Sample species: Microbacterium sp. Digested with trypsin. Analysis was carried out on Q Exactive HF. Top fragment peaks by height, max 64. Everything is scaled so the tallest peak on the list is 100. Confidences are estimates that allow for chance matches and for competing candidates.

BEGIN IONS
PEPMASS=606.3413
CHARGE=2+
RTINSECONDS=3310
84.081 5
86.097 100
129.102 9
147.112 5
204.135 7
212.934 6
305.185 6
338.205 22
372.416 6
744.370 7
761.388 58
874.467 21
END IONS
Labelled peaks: 84.081 [immonium K-NH3], 86.097 [immonium L/I], 129.102 [y1-H2O], 147.112 [y1], 204.135 [y2], 305.185 [y3], 338.205 [b3], 744.370 [y7-NH3], 761.388 [y7], 874.467 [y8]
First choice: (-17.03)-QLIIGDRQTGK
P(correct): 0.99
Other possibilities: -
Mods: cyclisation to pyroglutamate on the N-terminus; Formula: C52H90N16O17; Precursor mass error: +0.9 ppm; Bond coverage: 5 of 10; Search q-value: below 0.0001; Stretches of unproven order: Q1-I3, G5-Q8